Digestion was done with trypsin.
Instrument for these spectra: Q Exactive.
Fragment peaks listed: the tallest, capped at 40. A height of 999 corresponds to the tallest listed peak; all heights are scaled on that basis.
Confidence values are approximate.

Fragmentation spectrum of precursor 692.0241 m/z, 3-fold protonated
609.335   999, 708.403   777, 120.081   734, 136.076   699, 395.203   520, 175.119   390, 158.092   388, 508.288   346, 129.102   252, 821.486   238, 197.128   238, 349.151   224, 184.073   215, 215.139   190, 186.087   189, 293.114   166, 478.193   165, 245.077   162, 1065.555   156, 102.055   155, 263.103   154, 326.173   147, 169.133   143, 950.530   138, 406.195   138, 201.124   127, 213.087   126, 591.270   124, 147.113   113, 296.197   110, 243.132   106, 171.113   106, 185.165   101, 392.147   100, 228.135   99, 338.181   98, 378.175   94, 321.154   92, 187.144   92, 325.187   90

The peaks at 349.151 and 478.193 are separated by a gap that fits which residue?
A difference of 129.042 is observed; it matches glutamate (E), residue mass 129.043.

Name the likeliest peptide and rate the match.
NAYELLSAFDELVTLGYR (confidence 99%)

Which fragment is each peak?
609.335  y5
708.403  y6
120.081  F immonium
136.076  Y immonium
395.203  y3
175.119  y1
158.092  a2
508.288  y4
821.486  y7
197.128  internal TL-H2O
349.151  b3
215.139  internal TL
186.087  b2
293.114  internal YE
478.193  b4
245.077  internal DE
1065.555  y9
102.055  E immonium
263.103  internal FD
950.530  y8
406.195  internal YEL
201.124  internal LS
243.132  internal EL
171.113  internal LG
392.147  internal FDE
338.181  y2
378.175  y3-NH3
321.154  a3
187.144  internal TL-CO

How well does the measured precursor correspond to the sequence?
Error +4.1 ppm vs. calculated m/z 692.0212.

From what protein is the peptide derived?
Coatomer subunit delta (NCU00493, Q7RWT5), residues 105 to 122.